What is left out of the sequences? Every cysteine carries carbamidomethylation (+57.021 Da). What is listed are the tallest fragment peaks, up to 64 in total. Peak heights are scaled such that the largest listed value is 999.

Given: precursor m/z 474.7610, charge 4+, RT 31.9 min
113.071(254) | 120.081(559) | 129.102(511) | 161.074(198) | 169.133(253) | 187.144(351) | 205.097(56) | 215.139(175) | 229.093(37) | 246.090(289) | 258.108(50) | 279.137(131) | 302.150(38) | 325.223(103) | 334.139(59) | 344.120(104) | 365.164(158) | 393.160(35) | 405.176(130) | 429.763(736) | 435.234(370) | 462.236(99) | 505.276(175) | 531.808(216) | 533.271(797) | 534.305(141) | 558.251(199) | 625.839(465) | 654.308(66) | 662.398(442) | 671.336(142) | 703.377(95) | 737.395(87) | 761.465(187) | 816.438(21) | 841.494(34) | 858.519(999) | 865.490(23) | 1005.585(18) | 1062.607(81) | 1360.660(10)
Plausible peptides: {"KFGEAIGMGFPVKVPYR": 0.99}
Molecular formula: C90H138N22O21S
Explained intensity: 69%
Protein match: General transcription factor II-I (GTF2I, P78347)
Location: 879-895
Organism: Homo sapiens
Measured neutral mass: 1895.015 Da
Order not fixed by the main ion series: K1-E4, P15-R17
Fragment matches:
* 120.081 = immonium F
* 205.097 = internal FG
* 246.090 = internal GMG
* 258.108 = internal GEA
* 302.150 = internal GFP
* 325.223 = internal PVK
* 334.139 = internal FGE
* 393.160 = internal GMGF
* 405.176 = internal FGEA
* 429.763 = y7++
* 435.234 = y3+
* 462.236 = b4+
* 505.276 = a5+
* 531.808 = y9++
* 533.271 = b5+
* 534.305 = y4+
* 625.839 = y11++
* 662.398 = y5+
* 703.377 = b7+
* 761.465 = y6+
* 841.494 = y7-NH3+
* 858.519 = y7+
* 1005.585 = y8+
* 1062.607 = y9+

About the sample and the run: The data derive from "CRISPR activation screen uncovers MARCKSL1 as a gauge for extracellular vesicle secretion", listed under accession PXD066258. The analysed material came from Homo sapiens. The study asks how cells balance plasma membrane budding and late endosome fusion in extracellular vesicle release, following up a CRISPRa screen that identified MARCKSL1 as a regulator of CD63 surface display. These runs are gel bands from TurboID proximity biotinylation pull-downs used to find MARCKSL1 interaction partners in human cells. Protease for the digest: trypsin. Method used for fragmentation: HCD.